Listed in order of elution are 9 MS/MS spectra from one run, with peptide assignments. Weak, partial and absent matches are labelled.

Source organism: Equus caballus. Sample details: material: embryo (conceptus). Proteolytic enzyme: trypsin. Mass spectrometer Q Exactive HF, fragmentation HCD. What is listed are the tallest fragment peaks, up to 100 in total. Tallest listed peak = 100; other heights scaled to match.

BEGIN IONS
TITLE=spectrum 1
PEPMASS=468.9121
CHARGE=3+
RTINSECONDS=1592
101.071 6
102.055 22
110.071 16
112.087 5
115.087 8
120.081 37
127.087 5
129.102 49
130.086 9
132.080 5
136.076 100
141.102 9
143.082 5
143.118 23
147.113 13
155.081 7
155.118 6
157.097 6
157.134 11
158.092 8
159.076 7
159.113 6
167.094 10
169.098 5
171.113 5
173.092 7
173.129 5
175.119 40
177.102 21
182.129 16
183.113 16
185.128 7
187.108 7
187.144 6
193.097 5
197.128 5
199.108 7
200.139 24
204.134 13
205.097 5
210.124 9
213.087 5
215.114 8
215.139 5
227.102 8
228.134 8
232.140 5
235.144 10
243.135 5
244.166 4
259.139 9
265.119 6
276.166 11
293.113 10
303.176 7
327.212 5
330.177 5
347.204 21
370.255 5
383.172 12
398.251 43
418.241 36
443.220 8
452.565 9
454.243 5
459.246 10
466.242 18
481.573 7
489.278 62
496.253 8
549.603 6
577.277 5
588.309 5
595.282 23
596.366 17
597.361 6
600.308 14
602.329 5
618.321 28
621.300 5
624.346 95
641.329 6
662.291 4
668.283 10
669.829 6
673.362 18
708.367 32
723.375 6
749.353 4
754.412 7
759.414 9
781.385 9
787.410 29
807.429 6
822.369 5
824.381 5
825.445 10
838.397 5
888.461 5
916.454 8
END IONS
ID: (cam)-RLAPEYEAAATR (likely)
Fragment assignments: 102.055 is Imm-E, 112.087 is Imm-R-17, 136.076 is Imm-Y, 158.092 is y1-17, 175.119 is y1, 259.139 is y2-17, 276.166 is y2, 327.212 is b2, 330.177 is y3-17, 347.204 is y3, 370.255 is a3, 398.251 is b3, 418.241 is y4, 489.278 is y5, 600.308 is y6-18, 618.321 is y6, 624.346 is b5, 759.414 is a6, 781.385 is y7, 787.410 is b6, 888.461 is a7, 916.454 is b7

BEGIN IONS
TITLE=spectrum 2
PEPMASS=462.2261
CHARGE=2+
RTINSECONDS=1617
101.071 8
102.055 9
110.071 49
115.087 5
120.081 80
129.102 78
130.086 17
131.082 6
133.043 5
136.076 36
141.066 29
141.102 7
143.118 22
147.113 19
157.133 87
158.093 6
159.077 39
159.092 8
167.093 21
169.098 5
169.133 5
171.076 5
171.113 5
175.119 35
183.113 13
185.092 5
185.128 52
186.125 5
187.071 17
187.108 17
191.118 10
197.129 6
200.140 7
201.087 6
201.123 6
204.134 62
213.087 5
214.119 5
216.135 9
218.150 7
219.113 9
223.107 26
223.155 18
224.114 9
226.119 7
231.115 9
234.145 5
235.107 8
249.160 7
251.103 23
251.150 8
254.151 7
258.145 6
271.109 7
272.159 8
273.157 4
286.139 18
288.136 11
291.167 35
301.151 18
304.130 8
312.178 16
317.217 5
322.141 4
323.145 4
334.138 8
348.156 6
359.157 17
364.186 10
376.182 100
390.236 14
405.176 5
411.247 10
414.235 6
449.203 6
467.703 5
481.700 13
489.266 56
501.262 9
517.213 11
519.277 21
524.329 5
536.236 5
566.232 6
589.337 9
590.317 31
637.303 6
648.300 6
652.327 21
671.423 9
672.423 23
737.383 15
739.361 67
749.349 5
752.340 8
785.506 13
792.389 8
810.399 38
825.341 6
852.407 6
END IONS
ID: ADFAEVSK(cam) (unlikely) or ADFAE(cam)VSK (unlikely)
Fragment assignments, assuming the first: 102.055 is Imm-E, 120.081 is Imm-F, 159.077 is a2, 186.125 is y1-18, 187.071 is b2, 187.108 is y1-17, 204.134 is y1, 273.157 is y2-18, 291.167 is y2, 334.138 is b3, 348.156 is FAE internal, 390.236 is y3, 405.176 is b4, 501.262 is y4-18, 519.277 is y4, 590.317 is y5, 737.383 is y6, 852.407 is y7

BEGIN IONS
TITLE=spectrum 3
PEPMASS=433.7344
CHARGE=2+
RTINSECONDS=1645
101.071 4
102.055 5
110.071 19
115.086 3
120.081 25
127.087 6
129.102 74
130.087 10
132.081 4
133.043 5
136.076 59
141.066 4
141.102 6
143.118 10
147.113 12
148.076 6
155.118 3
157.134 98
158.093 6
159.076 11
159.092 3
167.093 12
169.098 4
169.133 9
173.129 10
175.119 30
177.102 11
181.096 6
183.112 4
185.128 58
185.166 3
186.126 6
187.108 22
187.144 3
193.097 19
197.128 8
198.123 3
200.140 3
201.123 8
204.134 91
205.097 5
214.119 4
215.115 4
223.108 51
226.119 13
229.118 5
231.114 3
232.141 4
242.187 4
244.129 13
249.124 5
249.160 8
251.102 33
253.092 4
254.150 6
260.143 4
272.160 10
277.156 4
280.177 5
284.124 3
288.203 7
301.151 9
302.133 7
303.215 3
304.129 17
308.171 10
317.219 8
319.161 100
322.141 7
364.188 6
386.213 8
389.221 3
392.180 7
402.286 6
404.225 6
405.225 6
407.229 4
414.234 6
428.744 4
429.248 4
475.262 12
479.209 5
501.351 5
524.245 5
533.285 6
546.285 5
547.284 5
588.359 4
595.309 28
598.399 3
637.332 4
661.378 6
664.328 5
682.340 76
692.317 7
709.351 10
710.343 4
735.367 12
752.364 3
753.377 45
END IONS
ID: LASYLD(cam)K (likely)
Fragment assignments: 129.102 is y1-18, 130.087 is y1-17, 136.076 is Imm-Y, 141.066 is AS-18 internal, 147.113 is y1, 157.134 is a2, 159.076 is AS internal, 185.128 is b2, 223.108 is SY-28 internal, 249.160 is YL-28 internal, 251.102 is SY internal, 254.150 is b3-18, 272.160 is b3, 277.156 is YL internal, 301.151 is y2-18, 302.133 is y2-17, 304.129 is ASY-18 internal, 319.161 is y2, 322.141 is ASY internal, 364.188 is SYL internal, 414.234 is y3-18, 595.309 is y4, 664.328 is y5-18, 682.340 is y5, 735.367 is y6-18, 753.377 is y6

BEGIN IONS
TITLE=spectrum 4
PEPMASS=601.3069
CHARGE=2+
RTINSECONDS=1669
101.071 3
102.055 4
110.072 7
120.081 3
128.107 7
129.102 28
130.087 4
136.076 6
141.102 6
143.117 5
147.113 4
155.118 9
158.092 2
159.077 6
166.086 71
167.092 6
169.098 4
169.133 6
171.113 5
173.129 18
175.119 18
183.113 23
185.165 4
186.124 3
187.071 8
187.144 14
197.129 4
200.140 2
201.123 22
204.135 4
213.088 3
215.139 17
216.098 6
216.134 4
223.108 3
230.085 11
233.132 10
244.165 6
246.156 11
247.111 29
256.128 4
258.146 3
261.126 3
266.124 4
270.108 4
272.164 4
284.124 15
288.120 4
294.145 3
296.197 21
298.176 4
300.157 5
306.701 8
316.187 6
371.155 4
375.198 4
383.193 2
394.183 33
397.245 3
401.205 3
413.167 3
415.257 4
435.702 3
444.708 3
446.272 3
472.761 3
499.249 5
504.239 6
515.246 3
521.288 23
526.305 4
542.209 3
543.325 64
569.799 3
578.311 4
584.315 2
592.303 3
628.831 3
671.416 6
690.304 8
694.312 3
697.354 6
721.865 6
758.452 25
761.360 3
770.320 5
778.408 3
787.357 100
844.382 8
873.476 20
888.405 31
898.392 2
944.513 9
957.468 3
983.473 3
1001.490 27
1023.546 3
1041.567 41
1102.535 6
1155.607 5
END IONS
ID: VTLTPE(cam)EEAR (likely)
Fragment assignments: 102.055 is Imm-E, 158.092 is y1-17, 173.129 is a2, 175.119 is y1, 183.113 is b2-18, 201.123 is b2, 246.156 is y2, 296.197 is b3-18, 298.176 is TLT-18 internal, 316.187 is TLT internal, 375.198 is y3, 394.183 is y6(2+), 397.245 is b4-18, 413.167 is PE(cam)E internal, 415.257 is b4, 435.702 is y7-18(2+), 444.708 is y7(2+), 504.239 is y4, 542.209 is PE(cam)EE internal, 592.303 is parent-18(2+), 690.304 is y5, 787.357 is y6, 888.405 is y7, 983.473 is y8-18, 1001.490 is y8, 1102.535 is y9

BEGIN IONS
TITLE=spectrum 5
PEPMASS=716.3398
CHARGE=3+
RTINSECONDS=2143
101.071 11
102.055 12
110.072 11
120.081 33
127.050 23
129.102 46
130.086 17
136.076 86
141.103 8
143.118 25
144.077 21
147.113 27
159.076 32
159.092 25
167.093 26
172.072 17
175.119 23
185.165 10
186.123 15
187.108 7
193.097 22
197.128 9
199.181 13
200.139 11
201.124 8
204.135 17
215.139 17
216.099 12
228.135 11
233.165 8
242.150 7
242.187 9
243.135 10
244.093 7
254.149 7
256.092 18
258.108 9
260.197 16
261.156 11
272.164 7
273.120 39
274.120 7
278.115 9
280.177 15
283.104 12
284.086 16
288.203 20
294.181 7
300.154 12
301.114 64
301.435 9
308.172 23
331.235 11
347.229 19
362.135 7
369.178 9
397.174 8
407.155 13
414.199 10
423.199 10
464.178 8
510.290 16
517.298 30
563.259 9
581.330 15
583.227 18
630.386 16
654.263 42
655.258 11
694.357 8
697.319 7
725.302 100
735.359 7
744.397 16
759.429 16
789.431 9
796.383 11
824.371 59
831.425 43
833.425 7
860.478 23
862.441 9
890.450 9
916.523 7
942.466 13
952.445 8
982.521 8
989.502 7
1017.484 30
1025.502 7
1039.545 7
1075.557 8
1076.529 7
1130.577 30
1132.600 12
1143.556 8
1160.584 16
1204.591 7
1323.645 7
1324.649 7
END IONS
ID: (cam)-HIDC(cam)AAVYGNETEIGEALK (possible) or H(cam)IDC(cam)AAVYGNETEIGEALK (unlikely)
Fragment assignments, assuming the first: 102.055 is Imm-E, 110.072 is Imm-H, 129.102 is y1-18, 130.086 is y1-17, 136.076 is Imm-Y, 147.113 is y1, 167.093 is a1, 242.150 is AAV internal, 242.187 is y2-18, 258.108 is GEA internal, 260.197 is y2, 280.177 is a2, 283.104 is GNE-18 internal, 300.154 is EIG internal, 301.114 is GNE internal, 308.172 is b2, 331.235 is y3, 423.199 is b3, 464.178 is YGNE internal, 517.298 is y5, 583.227 is b4, 630.386 is y6, 654.263 is b5, 725.302 is b6, 759.429 is y7, 796.383 is a7, 824.371 is b7, 860.478 is y8, 989.502 is y9, 1143.556 is y11-17, 1160.584 is y11, 1323.645 is y12, 1324.649 is y12 M+1

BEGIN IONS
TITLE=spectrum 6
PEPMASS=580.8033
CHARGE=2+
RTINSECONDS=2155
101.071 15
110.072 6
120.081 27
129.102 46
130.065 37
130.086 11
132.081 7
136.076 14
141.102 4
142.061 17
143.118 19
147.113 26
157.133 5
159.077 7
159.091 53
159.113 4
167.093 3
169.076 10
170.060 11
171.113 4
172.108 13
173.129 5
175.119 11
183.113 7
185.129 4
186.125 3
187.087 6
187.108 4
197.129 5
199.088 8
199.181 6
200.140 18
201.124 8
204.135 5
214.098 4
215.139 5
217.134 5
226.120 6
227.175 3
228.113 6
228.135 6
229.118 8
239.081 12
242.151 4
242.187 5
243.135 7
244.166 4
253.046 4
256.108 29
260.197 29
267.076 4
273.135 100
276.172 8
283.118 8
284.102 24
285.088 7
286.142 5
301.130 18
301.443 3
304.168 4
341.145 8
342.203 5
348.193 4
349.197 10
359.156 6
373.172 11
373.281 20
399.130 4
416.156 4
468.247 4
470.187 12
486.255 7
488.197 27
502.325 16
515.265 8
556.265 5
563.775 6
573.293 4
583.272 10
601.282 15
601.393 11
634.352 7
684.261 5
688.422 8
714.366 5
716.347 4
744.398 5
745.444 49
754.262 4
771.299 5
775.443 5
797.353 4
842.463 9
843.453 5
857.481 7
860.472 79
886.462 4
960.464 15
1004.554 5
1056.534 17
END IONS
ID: NWN(deam)GSVEILK (confident)
Fragment assignments: 129.102 is y1-18, 130.086 is y1-17, 147.113 is y1, 159.091 is Imm-W, 159.113 is SV-28 internal, 187.108 is SV internal, 199.181 is IL-28 internal, 201.124 is VE-28 internal, 215.139 is EI-28 internal, 227.175 is IL internal, 229.118 is VE internal, 242.187 is y2-18, 243.135 is EI internal, 260.197 is y2, 273.135 is a2, 283.118 is b2-18, 284.102 is b2-17, 301.130 is b2, 342.203 is VEI internal, 359.156 is N(deam)GSV internal, 373.172 is GSVE internal, 373.281 is y3, 399.130 is b3-17, 416.156 is b3, 502.325 is y4, 515.265 is y9-17(2+), 601.393 is y5, 688.422 is y6, 745.444 is y7, 771.299 is b7-17, 842.463 is y8-18, 843.453 is y8-17, 860.472 is y8

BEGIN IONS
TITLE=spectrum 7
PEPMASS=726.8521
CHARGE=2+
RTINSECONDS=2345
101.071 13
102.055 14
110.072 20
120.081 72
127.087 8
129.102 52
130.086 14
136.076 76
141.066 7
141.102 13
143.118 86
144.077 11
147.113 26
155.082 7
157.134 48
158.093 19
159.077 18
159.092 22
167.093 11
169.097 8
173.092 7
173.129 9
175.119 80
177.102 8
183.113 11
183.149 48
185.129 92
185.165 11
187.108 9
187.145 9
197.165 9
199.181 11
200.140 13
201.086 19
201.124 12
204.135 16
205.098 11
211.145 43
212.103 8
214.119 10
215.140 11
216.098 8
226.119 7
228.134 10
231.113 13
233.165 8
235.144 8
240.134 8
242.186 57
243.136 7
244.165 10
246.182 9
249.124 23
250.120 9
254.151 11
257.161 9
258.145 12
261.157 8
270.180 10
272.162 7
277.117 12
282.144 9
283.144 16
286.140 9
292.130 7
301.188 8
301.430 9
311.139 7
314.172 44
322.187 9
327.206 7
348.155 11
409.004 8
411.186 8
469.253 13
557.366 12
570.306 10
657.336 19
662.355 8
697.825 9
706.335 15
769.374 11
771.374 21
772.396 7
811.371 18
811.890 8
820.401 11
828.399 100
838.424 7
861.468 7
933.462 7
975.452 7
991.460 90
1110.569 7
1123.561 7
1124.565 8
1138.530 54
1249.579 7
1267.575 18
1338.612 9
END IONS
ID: LAEFYGNSTFFR selected as M+1 (confident)
Fragment assignments: 102.055 is Imm-E, 120.081 is Imm-F, 136.076 is Imm-Y, 157.134 is a2, 158.093 is y1-17, 173.092 is AE-28 internal, 175.119 is y1, 185.129 is b2, 201.086 is AE internal, 231.113 is TF-18 internal, 249.124 is TF internal, 277.117 is EF internal, 283.144 is FY-28 internal, 311.139 is FY internal, 314.172 is b3, 322.187 is y2, 348.155 is AEF internal, 469.253 is y3, 570.306 is y4, 657.336 is y5, 771.374 is y6, 811.371 is y7-17, 828.399 is y7, 991.460 is y8, 1138.530 is y9, 1267.575 is y10, 1338.612 is y11

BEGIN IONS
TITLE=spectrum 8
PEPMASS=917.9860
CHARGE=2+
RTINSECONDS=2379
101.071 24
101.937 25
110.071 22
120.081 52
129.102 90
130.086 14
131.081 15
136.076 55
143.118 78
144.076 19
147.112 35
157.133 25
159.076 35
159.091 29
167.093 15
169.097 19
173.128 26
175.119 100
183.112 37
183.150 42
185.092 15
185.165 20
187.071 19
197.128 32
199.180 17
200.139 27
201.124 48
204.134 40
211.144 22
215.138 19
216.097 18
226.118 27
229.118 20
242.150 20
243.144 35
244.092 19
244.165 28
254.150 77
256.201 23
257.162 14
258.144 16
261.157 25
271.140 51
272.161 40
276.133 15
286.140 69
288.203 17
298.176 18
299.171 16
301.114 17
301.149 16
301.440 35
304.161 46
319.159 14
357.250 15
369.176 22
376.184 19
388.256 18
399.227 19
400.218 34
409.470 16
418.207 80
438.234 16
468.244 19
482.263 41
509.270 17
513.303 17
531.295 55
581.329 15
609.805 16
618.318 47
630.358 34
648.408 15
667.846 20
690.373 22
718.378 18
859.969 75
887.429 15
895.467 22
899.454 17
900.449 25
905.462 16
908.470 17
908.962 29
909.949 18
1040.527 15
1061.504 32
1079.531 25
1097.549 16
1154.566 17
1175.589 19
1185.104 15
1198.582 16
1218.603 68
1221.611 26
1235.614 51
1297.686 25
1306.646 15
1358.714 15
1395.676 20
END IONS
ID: DAVITVPAFFNQAERR selected as M+1 (confident)
Fragment assignments: 101.071 is Imm-Q, 120.081 is Imm-F, 159.076 is a2, 175.119 is y1, 187.071 is b2, 258.144 is a3, 286.140 is b3, 298.176 is TVP internal, 399.227 is b4, 482.263 is b5-18, 531.295 is y4, 581.329 is b6-18, 609.805 is y10-17(2+), 618.318 is y10(2+), 667.846 is y11(2+), 718.378 is y12(2+), 859.969 is y15(2+), 908.470 is parent-18(2+), 908.962 is parent-17(2+), 1175.589 is b11, 1218.603 is y10-17, 1235.614 is y10

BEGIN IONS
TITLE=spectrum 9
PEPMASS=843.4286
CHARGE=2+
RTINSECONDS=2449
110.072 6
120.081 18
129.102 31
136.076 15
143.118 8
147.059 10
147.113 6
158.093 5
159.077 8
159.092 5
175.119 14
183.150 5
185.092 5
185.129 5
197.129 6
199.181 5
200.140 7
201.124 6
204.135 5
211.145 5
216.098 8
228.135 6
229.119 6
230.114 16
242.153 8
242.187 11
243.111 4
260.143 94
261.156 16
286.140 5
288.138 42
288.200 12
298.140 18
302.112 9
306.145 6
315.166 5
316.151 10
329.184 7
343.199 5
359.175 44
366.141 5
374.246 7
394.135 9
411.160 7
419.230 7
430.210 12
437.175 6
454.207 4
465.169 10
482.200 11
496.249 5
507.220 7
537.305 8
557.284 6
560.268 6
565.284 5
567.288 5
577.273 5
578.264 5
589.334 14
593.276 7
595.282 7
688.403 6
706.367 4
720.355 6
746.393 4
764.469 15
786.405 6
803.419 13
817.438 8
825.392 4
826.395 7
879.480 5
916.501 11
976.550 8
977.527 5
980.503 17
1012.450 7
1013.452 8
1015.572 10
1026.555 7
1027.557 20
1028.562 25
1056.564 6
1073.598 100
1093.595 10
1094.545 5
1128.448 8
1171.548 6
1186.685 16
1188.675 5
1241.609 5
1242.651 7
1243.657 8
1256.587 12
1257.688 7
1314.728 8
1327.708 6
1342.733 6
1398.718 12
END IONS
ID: (carb)-MLAAYLYEVSQLKN (probable)
Fragment assignments: 136.076 is Imm-Y, 147.059 is a1, 260.143 is a2, 261.156 is y2, 288.138 is b2, 298.140 is EVS-18 internal, 306.145 is AAY internal, 315.166 is VSQ internal, 316.151 is EVS internal, 329.184 is SQL internal, 359.175 is b3, 374.246 is y3, 419.230 is LAAY internal, 430.210 is b4, 565.284 is a5, 589.334 is y5, 593.276 is b5, 688.403 is y6, 706.367 is b6, 817.438 is y7, 980.503 is y8, 1093.595 is y9, 1327.708 is y11, 1398.718 is y12